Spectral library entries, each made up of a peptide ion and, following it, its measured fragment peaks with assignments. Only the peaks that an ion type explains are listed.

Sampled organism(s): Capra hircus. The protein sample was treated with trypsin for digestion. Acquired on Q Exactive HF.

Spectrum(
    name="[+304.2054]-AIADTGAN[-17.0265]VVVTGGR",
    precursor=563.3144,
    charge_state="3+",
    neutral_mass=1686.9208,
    data={112.087: (9.7, "imm. R-NH3"), 141.066: (4.5, "TG-H2O internal"), 158.092: (16.8, "y1-NH3"), 159.076: (7.7, "TG internal"), 171.150: (7.0, "VV-CO internal"), 175.119: (15.3, "y1"), 187.072: (5.5, "AD internal"), 199.143: (5.7, "VV internal"), 215.114: (7.9, "y2-NH3"), 272.135: (12.9, "y3-NH3"), 289.162: (13.8, "y3"), 348.249: (7.8, "a1"), 372.200: (5.1, "y4-H2O"), 373.183: (11.8, "y4-NH3"), 376.245: (100.0, "b1"), 390.210: (28.5, "y4"), 461.334: (10.9, "a2"), 471.268: (10.0, "y5-H2O"), 472.259: (4.6, "y5-NH3"), 489.273: (39.3, "y5"), 489.336: (38.7, "b2"), 560.366: (26.8, "b3"), 570.335: (9.7, "y6-H2O"), 588.346: (24.4, "y6"), 675.393: (28.0, "b4"), 687.414: (8.4, "y7"), 784.434: (5.2, "y8"), 815.454: (8.8, "b6-H2O"), 833.463: (11.5, "b6"), 855.475: (4.5, "y9"), 886.488: (4.0, "b7-H2O"), 904.507: (5.9, "b7"), 912.490: (9.1, "y10"), 1001.522: (6.1, "b8"), 1013.548: (4.4, "y11"), 1128.562: (3.9, "y12")}
)
How sure: probable